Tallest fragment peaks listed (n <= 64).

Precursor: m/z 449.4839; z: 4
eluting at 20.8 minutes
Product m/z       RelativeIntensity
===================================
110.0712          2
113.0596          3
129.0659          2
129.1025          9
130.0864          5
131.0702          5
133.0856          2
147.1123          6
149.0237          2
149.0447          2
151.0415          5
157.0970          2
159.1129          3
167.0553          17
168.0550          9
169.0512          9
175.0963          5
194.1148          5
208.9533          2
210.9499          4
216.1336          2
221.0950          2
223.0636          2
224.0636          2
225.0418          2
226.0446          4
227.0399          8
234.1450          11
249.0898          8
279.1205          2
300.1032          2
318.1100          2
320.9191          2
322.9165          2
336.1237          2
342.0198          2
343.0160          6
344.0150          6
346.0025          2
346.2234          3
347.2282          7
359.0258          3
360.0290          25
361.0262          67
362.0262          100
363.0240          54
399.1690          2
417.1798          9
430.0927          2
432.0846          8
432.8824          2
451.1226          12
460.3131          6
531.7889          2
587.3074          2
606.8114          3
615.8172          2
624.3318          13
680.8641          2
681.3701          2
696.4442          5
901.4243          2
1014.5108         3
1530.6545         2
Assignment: M(ox)TSVIGQDNHHVLLSK - 99%
Chemical formula: C76H127N23O25S | Precursor mass error: -1.6 ppm | From protein: P-type Ca(2+) transporter (CD630_16370, Q186J2) | Location: 458-473 | Taxon: Clostridioides difficile | Neutral mass: 1793.906 Da | Residues the ladder does not order: M1-T2, G6-Q7, D8-H10, H11-V12
Fragment annotation: {"imm H": 110.07, "y1-H2O": 129.10, "y1-NH3": 130.09, "y1": 147.11, "y2-H2O": 216.13, "a2": 221.10, "y2": 234.15, "b2": 249.09, "b3-H2O": 318.11, "b3": 336.12, "y3": 347.23, "b4-H2O": 417.18, "y4": 460.31, "y9²⁺": 531.79, "y10-NH3²⁺": 587.31, "y11-NH3²⁺": 615.82, "y11²⁺": 624.33, "y12²⁺": 680.86, "y12²⁺ iso1": 681.37, "y6": 696.44}

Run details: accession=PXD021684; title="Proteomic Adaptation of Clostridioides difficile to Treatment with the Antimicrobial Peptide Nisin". Species: Clostridioides difficile 630. Sample conditions: strain: 630Δerm; genotype: wild type; material: cells; medium: brain heart infusion; treatment: none (control, before nisin); time: 0 min; extract: membrane fraction; method: Q Exactive, top10 DDA. The proteins underwent trypsin digestion. Fragmented using HCD.